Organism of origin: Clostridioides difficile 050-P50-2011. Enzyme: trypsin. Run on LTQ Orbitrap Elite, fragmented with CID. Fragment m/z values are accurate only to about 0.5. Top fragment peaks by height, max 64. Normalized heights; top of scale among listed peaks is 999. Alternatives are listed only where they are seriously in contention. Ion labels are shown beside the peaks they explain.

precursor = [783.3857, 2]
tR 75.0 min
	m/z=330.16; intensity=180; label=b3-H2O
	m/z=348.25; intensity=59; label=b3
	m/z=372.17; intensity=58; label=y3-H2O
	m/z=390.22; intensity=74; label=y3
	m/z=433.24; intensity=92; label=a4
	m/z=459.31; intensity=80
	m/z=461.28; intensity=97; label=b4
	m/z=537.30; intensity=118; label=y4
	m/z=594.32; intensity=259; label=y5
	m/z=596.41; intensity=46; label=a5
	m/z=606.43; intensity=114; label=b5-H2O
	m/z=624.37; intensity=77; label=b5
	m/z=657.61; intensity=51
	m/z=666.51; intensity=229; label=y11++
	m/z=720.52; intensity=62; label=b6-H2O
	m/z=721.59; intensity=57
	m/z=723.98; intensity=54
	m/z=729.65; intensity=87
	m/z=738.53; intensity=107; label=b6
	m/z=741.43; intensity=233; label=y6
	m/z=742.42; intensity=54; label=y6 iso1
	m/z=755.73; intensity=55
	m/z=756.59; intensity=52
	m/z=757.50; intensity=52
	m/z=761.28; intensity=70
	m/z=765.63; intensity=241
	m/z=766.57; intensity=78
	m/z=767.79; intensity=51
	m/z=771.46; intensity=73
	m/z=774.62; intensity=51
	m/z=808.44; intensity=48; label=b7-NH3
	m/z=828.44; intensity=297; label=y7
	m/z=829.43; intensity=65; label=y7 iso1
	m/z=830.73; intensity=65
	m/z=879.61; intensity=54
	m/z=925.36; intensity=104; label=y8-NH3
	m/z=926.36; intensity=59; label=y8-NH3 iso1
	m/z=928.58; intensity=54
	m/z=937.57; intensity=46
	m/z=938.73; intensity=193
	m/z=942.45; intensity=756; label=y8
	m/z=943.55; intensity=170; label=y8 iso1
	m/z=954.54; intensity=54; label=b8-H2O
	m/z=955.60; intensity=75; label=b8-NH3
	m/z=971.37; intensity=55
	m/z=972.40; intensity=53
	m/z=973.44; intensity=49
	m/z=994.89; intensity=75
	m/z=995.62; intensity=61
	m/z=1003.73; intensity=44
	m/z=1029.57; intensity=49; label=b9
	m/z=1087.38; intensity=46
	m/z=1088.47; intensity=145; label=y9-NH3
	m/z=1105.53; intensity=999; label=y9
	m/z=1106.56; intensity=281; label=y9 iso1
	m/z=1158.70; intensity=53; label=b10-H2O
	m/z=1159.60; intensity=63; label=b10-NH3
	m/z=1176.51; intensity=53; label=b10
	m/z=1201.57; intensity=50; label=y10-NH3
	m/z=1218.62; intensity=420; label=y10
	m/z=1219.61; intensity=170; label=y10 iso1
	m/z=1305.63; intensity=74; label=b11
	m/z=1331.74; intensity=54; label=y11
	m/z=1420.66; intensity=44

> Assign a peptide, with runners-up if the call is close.
FSILYNSFGFENK
Conf.: secure, 99%

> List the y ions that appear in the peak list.
y3, y4, y5, y6, y7, y8, y9, y10 and y11.

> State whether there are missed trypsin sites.
None present.